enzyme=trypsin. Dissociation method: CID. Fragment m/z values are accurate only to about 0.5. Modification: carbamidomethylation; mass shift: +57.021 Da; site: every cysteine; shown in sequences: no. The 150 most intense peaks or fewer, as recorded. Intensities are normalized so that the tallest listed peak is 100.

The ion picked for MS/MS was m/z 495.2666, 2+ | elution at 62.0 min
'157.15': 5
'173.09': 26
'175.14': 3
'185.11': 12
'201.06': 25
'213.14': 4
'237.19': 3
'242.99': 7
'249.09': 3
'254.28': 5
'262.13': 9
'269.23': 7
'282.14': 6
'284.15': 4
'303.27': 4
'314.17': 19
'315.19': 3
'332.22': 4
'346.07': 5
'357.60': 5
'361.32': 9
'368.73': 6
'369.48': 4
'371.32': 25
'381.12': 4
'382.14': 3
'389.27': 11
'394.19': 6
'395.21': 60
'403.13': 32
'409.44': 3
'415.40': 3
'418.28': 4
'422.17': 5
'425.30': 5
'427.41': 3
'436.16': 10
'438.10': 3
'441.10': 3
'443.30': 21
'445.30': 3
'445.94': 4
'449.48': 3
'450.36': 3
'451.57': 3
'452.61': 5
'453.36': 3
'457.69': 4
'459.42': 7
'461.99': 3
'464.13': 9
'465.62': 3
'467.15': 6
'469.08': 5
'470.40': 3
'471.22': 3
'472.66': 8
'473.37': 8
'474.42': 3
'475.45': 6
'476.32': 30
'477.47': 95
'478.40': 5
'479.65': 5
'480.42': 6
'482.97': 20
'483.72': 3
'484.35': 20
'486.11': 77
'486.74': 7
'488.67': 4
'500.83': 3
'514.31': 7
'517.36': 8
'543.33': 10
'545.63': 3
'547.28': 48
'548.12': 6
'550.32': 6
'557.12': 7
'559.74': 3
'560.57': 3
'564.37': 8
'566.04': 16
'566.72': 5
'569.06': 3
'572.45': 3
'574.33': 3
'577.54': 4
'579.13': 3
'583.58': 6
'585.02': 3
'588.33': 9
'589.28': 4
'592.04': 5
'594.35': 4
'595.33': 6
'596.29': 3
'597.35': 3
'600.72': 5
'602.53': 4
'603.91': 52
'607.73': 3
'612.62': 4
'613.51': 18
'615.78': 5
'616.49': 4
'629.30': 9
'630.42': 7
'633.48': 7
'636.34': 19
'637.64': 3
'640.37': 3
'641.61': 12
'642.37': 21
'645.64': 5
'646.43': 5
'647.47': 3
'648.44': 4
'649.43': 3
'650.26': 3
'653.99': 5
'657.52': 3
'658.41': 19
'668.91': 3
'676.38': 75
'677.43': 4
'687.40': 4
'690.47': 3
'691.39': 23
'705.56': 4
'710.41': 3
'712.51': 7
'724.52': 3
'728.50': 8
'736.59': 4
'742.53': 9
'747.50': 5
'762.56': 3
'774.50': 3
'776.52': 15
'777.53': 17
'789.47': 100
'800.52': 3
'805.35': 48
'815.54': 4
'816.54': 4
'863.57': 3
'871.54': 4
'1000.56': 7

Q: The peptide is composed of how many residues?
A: It has 9 residues.

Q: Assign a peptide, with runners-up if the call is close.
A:
- SLLEADVSR | 99%

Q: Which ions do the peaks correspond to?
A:
ion	m/z
y_1-H2O	157.15
a_2	173.09
y_1	175.14
b_2	201.06
y_2	262.13
b_3	314.17
y_3	361.32
y_7^2	395.21
b_4-H2O	425.30
b_4	443.30
y_4	476.32
precursor-H2O^2	486.11
b_5	514.31
y_5	547.28
y_5 M+1	548.12
b_6	629.30
y_6	676.38
y_6 M+1	677.43
b_7-H2O	710.41
b_7	728.50
y_7	789.47
b_8	815.54

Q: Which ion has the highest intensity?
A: For m/z 789.47, the assignment is y_7: the last 7 residues (LEADVSR), charge 1+.

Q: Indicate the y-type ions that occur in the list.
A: y1, y2, y3, y4, y5, y6 and y7.

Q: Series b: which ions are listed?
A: b2, b3, b4, b5, b6, b7 and b8.

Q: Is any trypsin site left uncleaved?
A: No, none.